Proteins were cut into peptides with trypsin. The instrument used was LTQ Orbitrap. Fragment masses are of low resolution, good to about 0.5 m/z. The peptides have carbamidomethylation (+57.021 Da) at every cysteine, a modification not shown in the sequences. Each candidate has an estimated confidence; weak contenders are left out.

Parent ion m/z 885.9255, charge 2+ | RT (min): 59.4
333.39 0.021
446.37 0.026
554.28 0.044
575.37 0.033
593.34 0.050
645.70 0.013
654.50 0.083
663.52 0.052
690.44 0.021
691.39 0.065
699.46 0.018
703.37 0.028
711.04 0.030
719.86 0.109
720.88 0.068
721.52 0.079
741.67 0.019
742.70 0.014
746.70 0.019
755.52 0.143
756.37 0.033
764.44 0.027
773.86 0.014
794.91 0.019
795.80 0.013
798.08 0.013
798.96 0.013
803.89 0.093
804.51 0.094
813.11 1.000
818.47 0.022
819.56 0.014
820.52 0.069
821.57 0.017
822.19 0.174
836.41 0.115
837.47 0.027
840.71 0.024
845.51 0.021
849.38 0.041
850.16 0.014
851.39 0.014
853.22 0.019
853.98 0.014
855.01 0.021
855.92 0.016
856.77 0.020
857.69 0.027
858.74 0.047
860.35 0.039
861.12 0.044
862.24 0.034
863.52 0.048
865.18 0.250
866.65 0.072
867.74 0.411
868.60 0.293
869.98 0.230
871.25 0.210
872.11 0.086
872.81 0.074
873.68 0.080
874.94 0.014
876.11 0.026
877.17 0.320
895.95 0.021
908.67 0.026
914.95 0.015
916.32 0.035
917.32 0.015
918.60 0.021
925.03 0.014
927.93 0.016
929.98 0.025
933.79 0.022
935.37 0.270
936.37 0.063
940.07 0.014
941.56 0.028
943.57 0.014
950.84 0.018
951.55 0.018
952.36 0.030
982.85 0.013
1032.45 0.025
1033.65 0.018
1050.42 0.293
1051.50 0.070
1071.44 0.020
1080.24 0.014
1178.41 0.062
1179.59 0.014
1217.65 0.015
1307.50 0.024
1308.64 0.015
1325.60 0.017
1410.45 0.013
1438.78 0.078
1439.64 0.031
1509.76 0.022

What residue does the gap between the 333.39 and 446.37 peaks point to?
A gap of 112.98 fits leucine or isoleucine (L/I), residue mass 113.08.

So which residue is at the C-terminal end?
K (lysine).

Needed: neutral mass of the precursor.
Mass (neutral) 1769.836 Da, computed as (m/z − 1.00728) × 2.

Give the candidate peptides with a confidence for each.
RSYFHEDDKFIADK
Match confidence: very strong

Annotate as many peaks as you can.
333.39 = y3; 446.37 = y4; 593.34 = y5; 721.52 = y6; 836.41 = y7; 764.44 = y12^2; 554.28 = b4; 691.39 = b5; 820.52 = b6; 935.37 = b7; 1050.42 = b8; 1178.41 = b9; 1438.78 = b11; 719.86 = b11^2; 813.11 = b13^2; 575.37 = y5-H2O; 703.37 = y6-H2O; 818.47 = y7-H2O; 1032.45 = b8-H2O; 1307.50 = b10-H2O; 654.50 = b10-H2O^2; 755.52 = b12^2 or y12-H2O^2; 877.17 = parent-H2O^2; 821.57 = b6 iso1; 837.47 = y7 iso1; 936.37 = b7 iso1; 1033.65 = b8-H2O iso1; 1051.50 = b8 iso1; 1179.59 = b9 iso1; 1439.64 = b11 iso1

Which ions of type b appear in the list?
b4, b5, b6, b7, b8, b9, b11 and b13.